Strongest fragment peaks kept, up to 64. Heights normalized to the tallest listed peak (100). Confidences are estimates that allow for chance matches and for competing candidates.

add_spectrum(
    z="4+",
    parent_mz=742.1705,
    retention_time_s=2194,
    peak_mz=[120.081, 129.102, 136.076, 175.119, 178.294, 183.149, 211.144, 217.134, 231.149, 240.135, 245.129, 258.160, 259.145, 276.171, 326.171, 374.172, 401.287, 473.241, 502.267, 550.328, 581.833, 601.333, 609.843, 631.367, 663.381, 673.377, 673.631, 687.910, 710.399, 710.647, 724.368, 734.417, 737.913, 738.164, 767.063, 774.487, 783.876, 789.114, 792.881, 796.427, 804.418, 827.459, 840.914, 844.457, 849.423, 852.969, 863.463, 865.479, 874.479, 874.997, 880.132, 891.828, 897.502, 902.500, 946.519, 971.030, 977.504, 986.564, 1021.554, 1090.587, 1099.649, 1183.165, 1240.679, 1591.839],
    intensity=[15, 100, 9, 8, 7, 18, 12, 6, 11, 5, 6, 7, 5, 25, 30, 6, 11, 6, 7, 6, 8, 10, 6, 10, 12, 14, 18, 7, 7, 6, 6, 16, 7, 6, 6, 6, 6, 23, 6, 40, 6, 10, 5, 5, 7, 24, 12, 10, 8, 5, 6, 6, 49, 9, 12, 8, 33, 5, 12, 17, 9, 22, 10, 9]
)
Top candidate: KFPLDPLITHVLPFEKINEAFDLLR (high)
Chemical formula: C142H221N33O36
Mass error: +1.7 ppm
Backbone bonds with an ion: 17 of 24
Order not shown by the fragments: P3-L4, P6-I8, P13-E15, F21-D22
Peak labels: imm(F) (120.081), y1 (175.119), internal PL-CO (183.149), internal PL (211.144), internal FP-CO (217.134), internal FP (245.129), b2-H2O (258.160), b2-NH3 (259.145), b2 (276.171), internal PLD (326.171), internal PFE (374.172), y3 (401.287), internal FPLD (473.241), internal PFEK (502.267), b10++ (581.833), b5 (601.333), y10++ (609.843), b11++ (631.367), y5 (663.381), y23++++ (673.377), y23++++ M+1 (673.631), b12++ (687.910), y6 (734.417), parent-NH3++++ (737.913), parent-NH3++++ M+1 (738.164), y20+++ (789.114), y13++ (796.427), y21+++ (827.459), y14-NH3++ (844.457), y14++ (852.969), y7 (863.463), b15-H2O++ (865.479), y23+++ (897.502), y15++ (902.500), y24+++ (946.519), y16++ (971.030), y8 (977.504), b17-NH3++ (986.564), y17++ (1021.554), y9 (1090.587), y20++ (1183.165), y21++ (1240.679), y13 (1591.839)

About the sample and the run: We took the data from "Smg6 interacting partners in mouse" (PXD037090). The sample comes from Mus musculus. Sample details: material: chromatoid body from testis; genotype: Smg6 germ-cell conditional knockout (Ngn3-Cre); extract: DDX4 immunoprecipitation (chromatoid body isolation). The sample was digested using trypsin. Peptides were fragmented with HCD and the spectra were recorded on LTQ Orbitrap Elite.